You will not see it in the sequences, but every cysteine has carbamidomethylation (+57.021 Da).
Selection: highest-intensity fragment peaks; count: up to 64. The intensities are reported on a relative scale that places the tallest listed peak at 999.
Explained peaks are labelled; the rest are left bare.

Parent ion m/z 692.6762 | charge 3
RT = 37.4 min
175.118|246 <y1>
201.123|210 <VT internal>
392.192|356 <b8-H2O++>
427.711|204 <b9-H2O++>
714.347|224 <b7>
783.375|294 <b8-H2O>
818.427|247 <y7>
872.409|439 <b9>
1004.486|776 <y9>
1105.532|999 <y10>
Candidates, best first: {"RNDASAVSAVTGEGCEALLR": "highly likely"}
Chemical formula: C83H142N28O32S; Calculated mass: 2075.0066 Da; Precursor mass error: +0.1 ppm; Explained intensity: 100%; Backbone bonds with an ion: 6 of 19; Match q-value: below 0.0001; Protein: GTPase HflX (hflX, A0A0H3C7H6); Species: Caulobacter vibrioides; Precursor neutral mass: 2075.007 Da; Residues the ladder does not order: R1-V7, S8-A9, G12-E13, G14-L19

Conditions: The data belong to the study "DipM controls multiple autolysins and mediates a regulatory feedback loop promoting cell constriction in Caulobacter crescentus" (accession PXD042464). organism=Caulobacter vibrioides. The study maps protein interaction partners of the cell-division regulator DipM and its autolysin targets in Caulobacter crescentus by crosslinking co-immunoprecipitation and mass spectrometry. These runs belong to the SdpA-FLAG bait experiment, in which the FLAG-tagged lytic transglycosylase SdpA is compared with an untagged SdpA control strain. Conditions of this sample: strain: NA1000 derivative; material: cells; extract: anti-FLAG co-immunoprecipitation after formaldehyde crosslinking. The digesting enzyme was trypsin. The measurements used Q Exactive Plus as the mass spectrometer and HCD for fragmentation.